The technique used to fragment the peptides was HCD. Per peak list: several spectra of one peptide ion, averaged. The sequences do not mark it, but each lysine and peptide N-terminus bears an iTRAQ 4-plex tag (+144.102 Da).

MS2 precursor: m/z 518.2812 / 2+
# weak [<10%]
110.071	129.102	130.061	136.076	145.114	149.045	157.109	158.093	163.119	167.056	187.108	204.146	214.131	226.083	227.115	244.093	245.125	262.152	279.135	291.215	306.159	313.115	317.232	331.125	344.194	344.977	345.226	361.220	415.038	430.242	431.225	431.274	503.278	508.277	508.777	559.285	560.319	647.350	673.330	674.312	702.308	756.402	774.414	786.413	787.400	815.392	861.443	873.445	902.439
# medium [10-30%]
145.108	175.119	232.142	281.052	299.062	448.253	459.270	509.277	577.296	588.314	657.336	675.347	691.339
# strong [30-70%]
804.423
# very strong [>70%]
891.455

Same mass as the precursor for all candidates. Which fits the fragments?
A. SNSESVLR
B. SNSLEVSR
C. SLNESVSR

Choice C, SLNESVSR. Matched ions (b and y): 4 for A, 8 for B and 14 for C.

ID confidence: 99%
Peak assignments: 145.108 is cleaved tag; 157.109 is y1-H2O; 158.093 is y1-NH3; 175.119 is y1; 187.108 is SV internal; 204.146 is a1; 226.083 is NE-H2O internal; 232.142 is b1; 244.093 is NE internal; 245.125 is y2-NH3; 262.152 is y2; 313.115 is NES-H2O internal; 317.232 is a2; 331.125 is NES internal; 344.194 is y3-NH3; 345.226 is b2; 361.220 is y3; 430.242 is y4-H2O; 431.225 is y4-NH3; 431.274 is a3; 448.253 is y4; 459.270 is b3; 509.277 is precursor-H2O²⁺; 559.285 is y5-H2O; 560.319 is a4; 577.296 is y5; 588.314 is b4; 647.350 is a5; 657.336 is b5-H2O; 673.330 is y6-H2O; 674.312 is y6-NH3; 675.347 is b5; 691.339 is y6; 756.402 is b6-H2O; 774.414 is b6; 786.413 is y7-H2O; 787.400 is y7-NH3; 804.423 is y7; 861.443 is b7